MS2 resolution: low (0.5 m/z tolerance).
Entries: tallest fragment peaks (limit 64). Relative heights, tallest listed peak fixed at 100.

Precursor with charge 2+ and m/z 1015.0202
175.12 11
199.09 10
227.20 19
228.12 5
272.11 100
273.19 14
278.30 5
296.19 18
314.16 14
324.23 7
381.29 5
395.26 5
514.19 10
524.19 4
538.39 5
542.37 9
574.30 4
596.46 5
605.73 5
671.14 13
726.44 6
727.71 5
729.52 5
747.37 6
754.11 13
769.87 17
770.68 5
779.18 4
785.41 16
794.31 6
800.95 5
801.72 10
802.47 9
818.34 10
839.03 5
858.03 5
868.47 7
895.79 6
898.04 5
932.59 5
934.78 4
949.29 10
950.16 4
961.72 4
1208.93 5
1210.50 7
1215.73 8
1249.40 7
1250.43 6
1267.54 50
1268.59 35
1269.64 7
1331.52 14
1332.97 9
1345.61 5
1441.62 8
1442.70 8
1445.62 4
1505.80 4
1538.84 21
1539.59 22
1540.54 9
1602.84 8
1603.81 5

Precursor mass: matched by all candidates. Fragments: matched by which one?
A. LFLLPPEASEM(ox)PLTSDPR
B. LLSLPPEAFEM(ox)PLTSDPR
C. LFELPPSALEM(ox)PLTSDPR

The answer is B. Matches among the b and y ions: 6 for A, 12 for B and 5 for C.

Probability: 0.99
Ion assignments:
y_1: 175.12
y_2: 272.11
y_7: 785.41
y_8: 932.59
y_13: 1505.80
y_14: 1602.84
y_14++: 801.72
b_2: 227.20
b_3: 314.16
b_3-H2O: 296.19
a_2: 199.09
y_14 M+1: 1603.81